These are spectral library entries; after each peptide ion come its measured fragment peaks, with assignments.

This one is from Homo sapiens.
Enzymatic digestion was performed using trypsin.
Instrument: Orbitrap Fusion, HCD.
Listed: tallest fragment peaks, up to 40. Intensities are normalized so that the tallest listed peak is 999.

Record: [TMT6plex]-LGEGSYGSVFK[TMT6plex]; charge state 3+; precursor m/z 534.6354
120.0803 278 imm(F)
133.0428 56
136.0752 999 imm(Y)
141.1019 48
158.0921 44
159.1127 92
173.1488 48
175.1185 130
198.1235 68
226.2573 102
226.2887 60
230.1697 312 intact tag
248.1812 54
290.1124 40
315.2575 46 a(1)
338.1810 86
343.2534 82 b(1)
376.2749 547 y(1)
400.2752 75 b(2)
405.2277 66
523.3425 968 y(2)
529.3177 114 b(3)
570.3831 46
586.3376 207 b(4)
606.3062 97
622.4081 94 y(3)
632.3422 57
645.3771 189 a(5)
655.3588 251 b(5)-H2O
664.3259 40
665.3337 41
673.3707 513 b(5)
709.4485 60 y(4)
766.4697 88 y(5)
808.4410 87 a(6)
836.4352 77 b(6)
893.4437 141
952.4946 51 a(8)
962.4732 189 b(8)-H2O
980.4944 80 b(8)
Certainty: 99%

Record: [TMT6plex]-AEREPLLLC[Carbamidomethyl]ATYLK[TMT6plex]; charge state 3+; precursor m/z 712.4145
120.0801 126
133.0426 125 imm(C(cam))
136.0751 431 imm(Y)
175.1186 116
188.1592 108
230.1695 999 intact tag
248.1803 287
273.2118 146 a(1)
301.2064 315 b(1)
365.2380 127
376.2747 501 y(1)
414.2910 172
449.2706 147
460.3039 117
460.8046 138
463.2663 116 b(6)++
489.3586 367 y(2)
505.8130 142
506.3142 144
519.8100 195 b(7)++
527.3781 105
576.3522 118 b(8)++
642.3682 125
652.4231 220 y(3)
654.8864 129
656.3677 183 b(9)++
675.9048 152
676.4050 325
691.8822 115 b(10)++
698.3646 220 b(4)-NH3
753.4708 235 y(4)
824.5064 189 y(5)
896.4156 107
908.5040 148 b(6)-NH3
984.5402 154 y(6)
989.5553 148
990.0527 199
1038.6145 121 b(7)
1265.6624 184
1266.6565 227
Certainty: 99%

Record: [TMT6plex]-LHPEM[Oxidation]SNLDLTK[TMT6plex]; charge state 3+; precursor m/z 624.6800
120.0803 76
136.0753 168
175.1182 106
175.1556 63
176.1592 69
188.1592 70
199.1070 65
230.1695 999 intact tag
248.1802 167
315.2582 102 a(1)
339.7099 78
343.2534 221 b(1)
345.1960 128
353.7069 101 b(4)++
376.2747 585 y(1)
427.2237 66 b(5)++
452.3176 62 a(2)
473.3290 66
475.3425 115
477.3219 174 y(2)
480.3122 317 b(2)
504.3319 118
505.3214 79
571.3468 85
576.3887 94
588.2754 121
590.4061 119 y(3)
635.3705 62
673.4491 102
701.3622 66
705.4330 162 y(4)
706.4215 96
722.4086 74
819.4584 65
830.4060 148
903.5327 64
1089.6331 132
1090.6158 226
1091.5920 268
1092.5948 278
Certainty: 99%

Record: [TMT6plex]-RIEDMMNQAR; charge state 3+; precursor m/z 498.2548
158.0919 81 y(1)-NH3
175.1184 230 y(1)
193.6386 58 b(1)++
206.6588 30
226.2761 56
229.1292 31 y(2)-NH3
230.1699 157 intact tag
246.1560 38 y(2)
248.1805 36
300.7027 72
314.7019 58 b(3)++
315.2593 42
336.2235 115
343.2525 123
372.2161 237 b(4)++
372.2793 40
376.2739 30
399.2750 55
400.2745 999
437.7348 70 b(5)++
466.2642 393
470.3470 31
471.3480 642
482.3287 60 b(2)-NH3
488.2563 116 y(4)
503.2567 51 b(6)++
560.2742 84 b(7)++
589.3181 33
610.3096 37
619.2970 86 y(5)
668.8254 32
669.8250 35
726.3956 138 b(4)-NH3
743.4240 28 b(4)
750.3397 105 y(6)
774.3900 41
775.4069 33
776.4041 39
857.4372 29 b(5)-NH3
865.3655 29 y(7)
Certainty: 99%

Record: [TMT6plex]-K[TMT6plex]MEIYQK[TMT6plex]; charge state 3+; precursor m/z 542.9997
136.0751 184 imm(Y)
176.1596 81
226.2630 274
229.1673 73
230.1698 999 intact tag
230.1971 75
280.2188 197
294.2151 192 b(1)++
345.7405 130
359.7385 82 b(2)++
376.2758 373 y(1)
410.2577 267
424.2587 769 b(3)++
466.8010 139
480.8010 194 b(4)++
487.3062 79 y(2)-NH3
504.3294 216 y(2)
528.8249 110
548.3336 79
562.3303 119 b(5)++
612.3588 111
626.3637 74 b(6)++
626.8547 93
635.3635 94
667.3998 340 y(3)
699.4080 117
726.9202 84
727.4106 71
734.9304 251
735.4313 620
780.4747 140 y(4)
847.5104 204 b(3)
960.5933 87 b(4)
1040.5594 111 y(6)
1123.6543 81 b(5)
1310.7529 89
1312.7351 205
1313.7159 127
1316.7604 96
1318.7548 80
Certainty: 99%